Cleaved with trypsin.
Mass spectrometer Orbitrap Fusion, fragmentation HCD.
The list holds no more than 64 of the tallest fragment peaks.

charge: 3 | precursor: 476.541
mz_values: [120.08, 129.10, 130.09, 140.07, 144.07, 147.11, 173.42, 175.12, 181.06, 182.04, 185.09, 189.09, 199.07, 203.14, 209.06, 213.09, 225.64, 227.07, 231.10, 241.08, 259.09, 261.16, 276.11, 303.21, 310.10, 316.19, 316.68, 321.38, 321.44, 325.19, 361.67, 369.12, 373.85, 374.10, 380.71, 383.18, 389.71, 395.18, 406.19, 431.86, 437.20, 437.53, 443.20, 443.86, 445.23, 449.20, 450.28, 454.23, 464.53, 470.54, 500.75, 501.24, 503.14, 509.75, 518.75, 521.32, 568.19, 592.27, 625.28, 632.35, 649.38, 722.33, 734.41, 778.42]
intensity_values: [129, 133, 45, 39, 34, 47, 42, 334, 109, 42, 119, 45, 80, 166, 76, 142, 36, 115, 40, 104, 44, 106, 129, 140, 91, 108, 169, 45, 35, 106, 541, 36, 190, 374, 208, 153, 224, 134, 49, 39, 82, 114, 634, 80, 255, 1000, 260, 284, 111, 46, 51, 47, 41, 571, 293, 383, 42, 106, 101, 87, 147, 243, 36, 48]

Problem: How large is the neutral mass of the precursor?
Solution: 1426.601 Da, which is the difference m/z − 1.00728 multiplied by 3.

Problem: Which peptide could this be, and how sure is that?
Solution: EDM(+15.99)EEEQAFKR
ID confidence: near certain, 99%

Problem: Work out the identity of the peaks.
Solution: imm F 120.08, y1 175.12, y3++ 225.64, b2-H2O 227.07, internal EE-CO 231.10, internal EE-H2O 241.08, internal EE 259.09, y4++ 261.16, y2 303.21, y5-NH3++ 316.68, y5++ 325.19, b3-H2O 374.10, y6-H2O++ 380.71, y6++ 389.71, y9+++ 395.18, y7-H2O++ 445.23, y3 450.28, y7++ 454.23, precursor-H2O+++ 470.54, b4-H2O 503.14, y8-H2O++ 509.75, y8++ 518.75, y4 521.32, y9++ 592.27, y5-NH3 632.35, y5 649.38, y6 778.42